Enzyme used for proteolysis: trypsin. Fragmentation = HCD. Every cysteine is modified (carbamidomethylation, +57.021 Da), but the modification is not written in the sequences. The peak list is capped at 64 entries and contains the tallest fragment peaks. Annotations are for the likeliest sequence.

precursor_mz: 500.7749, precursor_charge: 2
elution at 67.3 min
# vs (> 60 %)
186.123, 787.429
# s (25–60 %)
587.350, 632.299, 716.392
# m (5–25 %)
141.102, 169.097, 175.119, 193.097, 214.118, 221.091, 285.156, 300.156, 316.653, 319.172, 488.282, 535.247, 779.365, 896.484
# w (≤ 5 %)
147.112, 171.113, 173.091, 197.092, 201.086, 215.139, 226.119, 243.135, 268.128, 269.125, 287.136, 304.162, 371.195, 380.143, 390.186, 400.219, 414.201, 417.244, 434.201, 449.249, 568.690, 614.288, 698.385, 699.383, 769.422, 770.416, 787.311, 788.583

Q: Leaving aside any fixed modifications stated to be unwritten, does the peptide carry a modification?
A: No reportable modification.

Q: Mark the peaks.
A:
787.429 y7
186.123 a2
716.392 y6
587.350 y5
214.118 b2
488.282 y4
175.119 y1
300.156 int VAE
285.156 b3
417.244 y3
268.128 b3-NH3
769.422 y7-H2O
201.086 int AE
400.219 y3-NH3
171.113 int VA
698.385 y6-H2O
197.092 b2-NH3
287.136 y2-NH3
371.195 int AEVA
173.091 int AE-CO
304.162 y2
414.201 b4
215.139 int LE-CO
243.135 int LE

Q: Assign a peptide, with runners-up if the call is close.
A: NVAEVALER (prob. 99%)
Apparently also in the isolation window: GYFPTDGSR (2+), giving b2 221.091, y3 319.172, y4 434.201, y5 535.247, y6 632.299, y7 779.365